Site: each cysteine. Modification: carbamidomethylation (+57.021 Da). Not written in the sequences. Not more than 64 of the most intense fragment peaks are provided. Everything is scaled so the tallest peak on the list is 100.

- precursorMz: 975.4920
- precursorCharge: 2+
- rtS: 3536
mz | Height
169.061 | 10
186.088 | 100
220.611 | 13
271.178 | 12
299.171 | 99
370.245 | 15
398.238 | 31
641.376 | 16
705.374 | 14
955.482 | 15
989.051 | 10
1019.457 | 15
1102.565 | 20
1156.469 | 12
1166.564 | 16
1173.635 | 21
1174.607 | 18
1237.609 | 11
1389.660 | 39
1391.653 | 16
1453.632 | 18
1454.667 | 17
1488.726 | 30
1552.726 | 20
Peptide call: ANLVVSEAFANEGPTM[Oxidation]KR (confidence 0.90)
PTMs: oxidation on M16; Calculated monoisotopic mass: 1948.9677 Da; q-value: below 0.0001; Protein match: Large ribosomal subunit protein uL22 (rplV, P61182); Protein's organism: Streptococcus pneumoniae
Explained peaks:
m/z 169.061: b2-NH3+
m/z 186.088: b2+
m/z 271.178: a3+
m/z 299.171: b3+
m/z 370.245: a4+
m/z 398.238: b4+
m/z 641.376: y6-CH4SO+
m/z 705.374: y6+
m/z 1102.565: y10-CH4SO+
m/z 1166.564: y10+
m/z 1237.609: y11+
m/z 1552.726: y14+

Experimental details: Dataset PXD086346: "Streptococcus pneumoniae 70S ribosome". The sample was taken from Streptococcus pneumoniae TIGR4. The sample: strain: TIGR4; material: purified 70S ribosome; genotype: wild type; extract: in-gel trypsin digest, three gel slices. Enzyme: trypsin. Source instrument: Q Exactive HF.